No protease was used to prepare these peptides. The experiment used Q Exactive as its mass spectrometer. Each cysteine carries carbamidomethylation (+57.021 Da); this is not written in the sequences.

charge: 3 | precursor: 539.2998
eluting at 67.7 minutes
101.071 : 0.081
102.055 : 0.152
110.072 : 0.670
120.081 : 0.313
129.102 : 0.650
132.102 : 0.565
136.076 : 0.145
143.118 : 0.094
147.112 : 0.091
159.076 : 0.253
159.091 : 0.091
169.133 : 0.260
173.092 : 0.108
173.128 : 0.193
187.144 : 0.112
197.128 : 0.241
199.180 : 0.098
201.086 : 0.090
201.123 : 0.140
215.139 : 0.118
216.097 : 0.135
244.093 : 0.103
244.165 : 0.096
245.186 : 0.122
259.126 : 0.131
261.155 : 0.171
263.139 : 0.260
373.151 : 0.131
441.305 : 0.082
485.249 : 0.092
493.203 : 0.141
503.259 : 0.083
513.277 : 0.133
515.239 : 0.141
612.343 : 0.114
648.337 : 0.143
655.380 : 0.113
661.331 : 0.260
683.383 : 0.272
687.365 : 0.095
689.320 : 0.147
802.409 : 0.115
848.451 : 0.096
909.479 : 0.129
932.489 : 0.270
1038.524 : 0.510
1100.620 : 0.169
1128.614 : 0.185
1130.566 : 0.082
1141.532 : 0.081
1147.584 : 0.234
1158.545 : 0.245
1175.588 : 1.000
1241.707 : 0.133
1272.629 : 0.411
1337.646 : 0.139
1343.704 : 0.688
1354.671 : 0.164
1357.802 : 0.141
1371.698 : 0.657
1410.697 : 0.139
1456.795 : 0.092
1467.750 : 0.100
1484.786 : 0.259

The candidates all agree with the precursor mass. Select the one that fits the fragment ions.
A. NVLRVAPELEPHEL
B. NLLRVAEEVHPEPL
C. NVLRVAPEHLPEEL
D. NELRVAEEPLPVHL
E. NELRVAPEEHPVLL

NELRVAPEEHPVLL, candidate E. Tally of matched b and y ions: 2 for A, 2 for B, 2 for C, 7 for D and 13 for E.

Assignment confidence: 99%
Fragment annotation: imm E at 102.055; imm H at 110.072; y1+ at 132.102; PV-CO internal at 169.133; PV internal at 197.128; a2+ at 216.097; b2+ at 244.093; y2+ at 245.186; y4+ at 441.305; PEEH internal at 493.203; b4+ at 513.277; b5+ at 612.343; b6+ at 683.383; PEEHPV internal at 689.320; b8+ at 909.479; b9+ at 1038.524; a10+ at 1147.584; b10-NH3+ at 1158.545; b10+ at 1175.588; y11-H2O+ at 1241.707; b11+ at 1272.629; a12+ at 1343.704; b12-NH3+ at 1354.671; b12+ at 1371.698; a13+ at 1456.795; b13-NH3+ at 1467.750; b13+ at 1484.786